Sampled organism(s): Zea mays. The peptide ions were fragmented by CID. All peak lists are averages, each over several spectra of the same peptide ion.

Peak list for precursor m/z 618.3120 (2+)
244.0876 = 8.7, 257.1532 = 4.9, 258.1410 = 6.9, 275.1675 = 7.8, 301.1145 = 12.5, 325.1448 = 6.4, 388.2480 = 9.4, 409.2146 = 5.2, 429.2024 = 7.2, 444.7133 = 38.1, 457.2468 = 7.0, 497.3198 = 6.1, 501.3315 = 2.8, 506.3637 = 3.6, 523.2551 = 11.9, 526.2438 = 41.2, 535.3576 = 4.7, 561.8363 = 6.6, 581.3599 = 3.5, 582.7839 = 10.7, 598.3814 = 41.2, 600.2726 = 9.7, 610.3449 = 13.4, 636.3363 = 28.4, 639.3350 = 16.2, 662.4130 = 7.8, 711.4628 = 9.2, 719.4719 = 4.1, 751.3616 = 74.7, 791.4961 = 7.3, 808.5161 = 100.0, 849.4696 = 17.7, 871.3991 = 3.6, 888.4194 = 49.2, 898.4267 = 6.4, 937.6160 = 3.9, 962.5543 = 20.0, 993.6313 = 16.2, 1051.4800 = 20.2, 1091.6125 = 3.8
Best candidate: ALYHDLNAYR
P(correct): 99%
Runners-up: none in contention
Intensity explained: 45%
Bond coverage: 8 of 9
Residues whose order the peaks leave open: Y9-R10
Peak identities: 751.3616 = y(6); 888.4194 = y(7); 526.2438 = y(8)^2+; 444.7133 = y(7)^2+; 636.3363 = y(5); 1051.4800 = y(8); 523.2551 = y(4); 582.7839 = y(9)^2+; 600.2726 = b(5); 898.4267 = b(8); 409.2146 = y(3); 871.3991 = y(7)-17